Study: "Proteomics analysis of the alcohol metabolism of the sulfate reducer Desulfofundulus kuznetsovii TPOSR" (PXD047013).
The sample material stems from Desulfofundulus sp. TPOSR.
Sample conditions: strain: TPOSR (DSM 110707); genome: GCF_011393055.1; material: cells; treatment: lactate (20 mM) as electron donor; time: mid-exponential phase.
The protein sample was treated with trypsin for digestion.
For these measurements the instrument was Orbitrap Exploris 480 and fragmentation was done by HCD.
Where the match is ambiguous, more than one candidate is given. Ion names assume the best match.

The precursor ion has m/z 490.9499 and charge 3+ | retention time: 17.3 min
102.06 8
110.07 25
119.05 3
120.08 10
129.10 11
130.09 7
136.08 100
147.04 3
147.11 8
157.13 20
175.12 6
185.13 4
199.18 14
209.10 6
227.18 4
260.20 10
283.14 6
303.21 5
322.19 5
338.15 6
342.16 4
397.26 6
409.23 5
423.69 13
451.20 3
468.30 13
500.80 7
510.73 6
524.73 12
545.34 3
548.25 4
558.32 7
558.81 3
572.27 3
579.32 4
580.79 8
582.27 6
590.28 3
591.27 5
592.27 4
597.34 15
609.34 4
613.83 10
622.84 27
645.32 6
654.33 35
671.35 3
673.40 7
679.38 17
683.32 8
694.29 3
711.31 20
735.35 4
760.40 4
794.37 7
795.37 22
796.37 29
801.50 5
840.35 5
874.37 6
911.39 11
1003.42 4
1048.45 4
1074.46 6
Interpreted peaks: 102.06 (Imm-E); 175.12 (y1); 199.18 (a2); 227.18 (b2); 303.21 (y2); 500.80 (y8(2+)); 545.34 (y4); 558.32 (y9(2+)); 613.83 (y10-H2O(2+)); 622.84 (y10(2+)); 673.40 (y5); 679.38 (y11(2+)); 801.50 (y6)
Top hit: LLEDAQKQLEKR
Confidence in the match: almost certain
Could also be: none
Modifications: none
Theoretical neutral mass: 1469.8202 Da
Precursor mass error: +5.2 ppm
Intensity explained: 19%
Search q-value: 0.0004
Neutral mass: 1469.828 Da
Apparently also in the isolation window: YFRDEYEAHIK, 3+, precursor 490.91. Ions: 147.11 (y1); 260.20 (y2); 397.26 (y3); 468.30 (y4); 582.27 (b4); 597.34 (y5); 711.31 (b5); 760.40 (y6); 874.37 (b6); 1003.42 (b7); 1074.46 (b8)